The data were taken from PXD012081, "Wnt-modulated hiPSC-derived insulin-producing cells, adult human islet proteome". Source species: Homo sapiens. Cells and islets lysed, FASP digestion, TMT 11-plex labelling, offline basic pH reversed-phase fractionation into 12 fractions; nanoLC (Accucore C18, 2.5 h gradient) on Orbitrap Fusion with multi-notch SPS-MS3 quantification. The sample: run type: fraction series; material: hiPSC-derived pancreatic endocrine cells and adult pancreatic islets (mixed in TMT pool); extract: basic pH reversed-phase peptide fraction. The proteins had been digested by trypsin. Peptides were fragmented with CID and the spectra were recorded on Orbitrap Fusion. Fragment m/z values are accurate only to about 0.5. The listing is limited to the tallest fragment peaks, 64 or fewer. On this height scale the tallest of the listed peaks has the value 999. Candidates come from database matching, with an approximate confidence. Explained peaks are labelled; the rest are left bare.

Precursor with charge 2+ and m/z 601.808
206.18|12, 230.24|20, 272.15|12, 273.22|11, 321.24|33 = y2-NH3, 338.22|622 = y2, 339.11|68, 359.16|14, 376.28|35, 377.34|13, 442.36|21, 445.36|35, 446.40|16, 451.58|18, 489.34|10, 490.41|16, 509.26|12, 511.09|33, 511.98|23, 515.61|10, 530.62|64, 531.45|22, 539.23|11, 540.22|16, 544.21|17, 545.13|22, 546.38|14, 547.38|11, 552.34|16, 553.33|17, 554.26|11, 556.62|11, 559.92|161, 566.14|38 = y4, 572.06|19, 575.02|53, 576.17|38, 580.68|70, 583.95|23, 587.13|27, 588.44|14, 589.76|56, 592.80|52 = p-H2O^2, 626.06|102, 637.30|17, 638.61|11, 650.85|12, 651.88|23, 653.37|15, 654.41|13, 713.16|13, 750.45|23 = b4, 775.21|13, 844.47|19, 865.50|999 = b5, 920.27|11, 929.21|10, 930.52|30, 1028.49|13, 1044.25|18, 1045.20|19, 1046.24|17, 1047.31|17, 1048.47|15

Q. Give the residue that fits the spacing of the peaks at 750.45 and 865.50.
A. The gap comes to 115.05. The residue that fits is aspartate (D), residue mass 115.03.

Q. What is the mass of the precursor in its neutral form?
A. Neutral mass = 2 × (m/z − 1.00728) = 1201.601 Da.

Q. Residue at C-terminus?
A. Arginine, symbol R.

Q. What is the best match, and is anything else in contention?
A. [+229.1629]-EMFLDYR - high

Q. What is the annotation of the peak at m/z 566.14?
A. For m/z 566.14, the assignment is y4: the last 4 residues (LDYR), charge 1+.

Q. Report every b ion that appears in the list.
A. b4 and b5.